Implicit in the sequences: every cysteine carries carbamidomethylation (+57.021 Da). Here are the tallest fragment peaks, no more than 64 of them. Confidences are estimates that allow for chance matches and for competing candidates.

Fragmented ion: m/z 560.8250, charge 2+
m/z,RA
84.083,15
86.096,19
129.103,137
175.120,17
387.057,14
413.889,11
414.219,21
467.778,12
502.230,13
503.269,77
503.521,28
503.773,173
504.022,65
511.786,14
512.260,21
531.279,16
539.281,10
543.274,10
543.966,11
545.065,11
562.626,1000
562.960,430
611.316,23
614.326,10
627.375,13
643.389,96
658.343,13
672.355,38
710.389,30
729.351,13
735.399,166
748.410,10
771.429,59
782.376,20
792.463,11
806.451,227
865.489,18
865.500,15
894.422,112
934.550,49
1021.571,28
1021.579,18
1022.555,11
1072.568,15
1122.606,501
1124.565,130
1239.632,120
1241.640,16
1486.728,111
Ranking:
- VSKYNQLLR [0.90]
Modified residues: none
Mass error: -4.1 ppm
Matched intensity: 11%
Backbone bonds with an ion: 5 of 8
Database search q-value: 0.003
Protein match: Enolase (eno, Q3KH92)
Residues whose order the peaks leave open: N5-L8
Assignments:
y6: 806.45
y5: 643.39
y7: 934.55
imm. L/I: 86.10
y8: 1021.58
y1: 175.12
y7^2: 467.78

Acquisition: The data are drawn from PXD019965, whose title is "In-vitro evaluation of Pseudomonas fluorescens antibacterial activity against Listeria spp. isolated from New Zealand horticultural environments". The sample material stems from Pseudomonas fluorescens. Recorded for this sample: material: cells; medium: BHI broth; time: 24 h growth; extract: whole-cell lysate, tryptic digest. Protease: trypsin. Mass spectrometer: TripleTOF 6600.